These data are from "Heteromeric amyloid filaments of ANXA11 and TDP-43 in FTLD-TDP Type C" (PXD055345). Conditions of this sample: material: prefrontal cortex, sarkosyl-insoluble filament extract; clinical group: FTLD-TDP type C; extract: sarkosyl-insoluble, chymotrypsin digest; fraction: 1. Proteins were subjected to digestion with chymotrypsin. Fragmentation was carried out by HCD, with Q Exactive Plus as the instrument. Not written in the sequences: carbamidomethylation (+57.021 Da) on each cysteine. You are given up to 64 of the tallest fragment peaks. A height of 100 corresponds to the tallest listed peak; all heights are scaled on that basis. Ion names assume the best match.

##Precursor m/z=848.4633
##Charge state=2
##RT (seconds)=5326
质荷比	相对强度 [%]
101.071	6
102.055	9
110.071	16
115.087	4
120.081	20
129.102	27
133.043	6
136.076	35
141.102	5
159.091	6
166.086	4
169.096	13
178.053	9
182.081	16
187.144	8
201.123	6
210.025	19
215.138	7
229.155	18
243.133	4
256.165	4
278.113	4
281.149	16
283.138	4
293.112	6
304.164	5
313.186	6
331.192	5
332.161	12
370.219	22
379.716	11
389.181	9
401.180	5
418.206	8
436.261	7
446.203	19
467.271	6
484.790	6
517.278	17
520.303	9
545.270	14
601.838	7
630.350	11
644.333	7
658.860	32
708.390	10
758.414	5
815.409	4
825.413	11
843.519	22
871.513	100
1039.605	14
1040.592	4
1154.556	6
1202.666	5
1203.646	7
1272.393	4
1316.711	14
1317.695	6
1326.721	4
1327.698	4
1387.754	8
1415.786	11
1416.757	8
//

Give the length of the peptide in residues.
17 residues long.

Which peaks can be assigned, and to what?
y1+ +Y at 182.081, y2+ +V at 281.149, y8+ at 825.413, b4+ at 370.219, b5+ +P at 467.271, b8++ +PPP at 379.716, b9+ +I at 871.513, b9++ at 436.261, b10++ +P at 484.790, b11+ +A at 1039.605, b11++ at 520.303, b12+ +Y at 1202.666, b12++ at 601.838, b13++ +G at 630.350, b14+ +G at 1316.711, b14++ at 658.860, b15+ +V at 1415.786, b15++ at 708.390, a9+ at 843.519, int(AP-CO) at 141.102, int(AP) at 169.096, int(GVV) at 256.165, int(YGG) at 278.113, int(GGVV) at 313.186, int(PAY) at 332.161, int(PAYG) at 389.181, int(PAYGG) at 446.203, int(PAYGGV) at 545.270, imm Y at 136.076

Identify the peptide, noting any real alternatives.
1. RAAAPPPPIPAYGGVVY, probability 0.99

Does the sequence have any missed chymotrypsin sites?
Number missed: 1, directly after Y12.

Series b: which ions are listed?
b4, b5, b8, b9, b10, b11, b12, b13, b14 and b15.

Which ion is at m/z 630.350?
The peak at m/z 630.350 is assigned to b13++, which represents the first 13 residues (RAAAPPPPIPAYG), charge 2+.

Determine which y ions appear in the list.
y1, y2 and y8.